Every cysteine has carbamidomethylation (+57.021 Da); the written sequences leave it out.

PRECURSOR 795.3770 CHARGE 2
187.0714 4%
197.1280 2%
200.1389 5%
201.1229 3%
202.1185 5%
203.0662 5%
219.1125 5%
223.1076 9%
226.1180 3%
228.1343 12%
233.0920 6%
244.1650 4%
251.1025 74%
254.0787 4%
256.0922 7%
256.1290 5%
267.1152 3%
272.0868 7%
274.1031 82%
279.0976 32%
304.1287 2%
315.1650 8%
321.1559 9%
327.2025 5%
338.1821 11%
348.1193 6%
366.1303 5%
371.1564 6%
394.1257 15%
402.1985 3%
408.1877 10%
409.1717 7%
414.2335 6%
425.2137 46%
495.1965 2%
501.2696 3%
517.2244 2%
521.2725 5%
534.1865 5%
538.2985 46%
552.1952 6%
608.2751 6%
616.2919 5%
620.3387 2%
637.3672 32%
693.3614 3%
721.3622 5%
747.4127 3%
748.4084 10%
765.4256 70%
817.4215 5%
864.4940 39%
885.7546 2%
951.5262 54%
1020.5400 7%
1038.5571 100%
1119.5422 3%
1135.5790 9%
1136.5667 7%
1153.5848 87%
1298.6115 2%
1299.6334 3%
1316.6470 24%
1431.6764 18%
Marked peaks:
338.18  y2 +YR
425.21  y3 +S
538.30  y4 +L
637.37  y5 +V
765.43  y6 +Q
864.49  y7 +V
951.53  y8 +S
1038.56  y9 +S
1153.58  y10 +D
1316.65  y11 +Y
1431.68  y12 +D
274.10  b3 +SAD
552.20  b5 +YD
321.16  y2-NH3
408.19  y3-NH3
521.27  y4-NH3
620.34  y5-NH3
747.41  y6-H2O
1020.54  y9-H2O
1135.58  y10-H2O
1136.57  y10-NH3
1299.63  y11-NH3
256.09  b3-H2O
534.19  b5-H2O
187.07  int AD
200.14  int VQ-CO
201.12  int LS
203.07  int DS
223.11  int SY-CO
228.13  int VQ
233.09  int SY-H2O
251.10  int SY
279.10  int DY
315.17  int SVQ
327.20  int VQV
348.12  int YDS-H2O
366.13  int YDS
394.13  int DYD
402.20  int SSVQ
414.23  int SVQV
Match: SADYDSSVQVLSYR [almost certain]
Modifications: none | Elemental formula: C68H104N18O26 | Monoisotopic mass: 1588.7369 Da | Error: +1.6 ppm | Share of listed intensity explained: 90% | Backbone bonds with an ion: 11 of 13 | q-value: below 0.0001 | Source protein: Clathrin heavy chain (LMXM_36_1630, E9AST4) | Residues: 148-161 | Protein's organism: Leishmania mexicana | Precursor neutral mass: 1588.739 Da | Order not fixed by the main ion series: S1-A2, Y13-R14

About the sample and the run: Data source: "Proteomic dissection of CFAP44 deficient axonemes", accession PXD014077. Sample organism: Leishmania mexicana MHOM/GT/2001/U1103. Sample details: strain: MHOM/GT/2001/U1103 Cas9 T7; material: flagellar skeletons (axonemes) of promastigotes; genotype: parental (Cas9 T7); extract: detergent- and salt-insoluble flagellar skeleton fraction. Peptides were generated by digestion with trypsin. The spectra come from Q Exactive, and fragmentation was by HCD.